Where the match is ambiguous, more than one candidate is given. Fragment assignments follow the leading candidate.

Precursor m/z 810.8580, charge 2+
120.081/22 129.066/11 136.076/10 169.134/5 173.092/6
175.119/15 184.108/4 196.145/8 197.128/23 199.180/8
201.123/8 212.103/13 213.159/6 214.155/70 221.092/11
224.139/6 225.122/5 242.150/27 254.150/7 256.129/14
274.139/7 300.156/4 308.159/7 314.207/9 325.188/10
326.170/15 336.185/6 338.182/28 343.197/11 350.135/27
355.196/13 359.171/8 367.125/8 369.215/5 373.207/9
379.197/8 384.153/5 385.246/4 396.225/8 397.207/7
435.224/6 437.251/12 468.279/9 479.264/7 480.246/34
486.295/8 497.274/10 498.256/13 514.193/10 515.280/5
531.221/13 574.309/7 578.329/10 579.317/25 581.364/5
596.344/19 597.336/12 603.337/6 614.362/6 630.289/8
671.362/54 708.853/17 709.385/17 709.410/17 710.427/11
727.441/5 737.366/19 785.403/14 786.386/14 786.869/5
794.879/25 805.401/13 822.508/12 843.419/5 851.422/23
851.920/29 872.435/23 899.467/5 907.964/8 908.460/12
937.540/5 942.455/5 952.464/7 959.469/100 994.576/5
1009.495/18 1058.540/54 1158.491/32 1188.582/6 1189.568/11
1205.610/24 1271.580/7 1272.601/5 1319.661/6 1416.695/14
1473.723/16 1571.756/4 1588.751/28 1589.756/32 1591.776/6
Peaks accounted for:
120.081 → F immonium
136.076 → Y immonium
221.092 → b2
350.135 → b3
603.337 → y5
805.401 → y7
952.464 → y8
1009.495 → y9
1158.491 → y10
1271.580 → y11
Proposed peptide: YGEIC[+45.9877]GFSDTNLQK
Match confidence: 90%
Runners-up: nothing close
Precursor mass error: +3.4 ppm
From protein: NLR family member X1 (Nlrx1, Q5FVQ8)
Residues: 304-317
Neutral mass: 1619.701 Da

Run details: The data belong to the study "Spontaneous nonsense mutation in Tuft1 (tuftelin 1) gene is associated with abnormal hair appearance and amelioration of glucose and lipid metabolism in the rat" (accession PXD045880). The sample material stems from Rattus norvegicus. Sample conditions: strain: BXH6 recombinant inbred; material: liver; genotype: Tuft1 nonsense mutant. Proteolytic enzyme: trypsin. Acquired on Orbitrap Exploris 480 with HCD.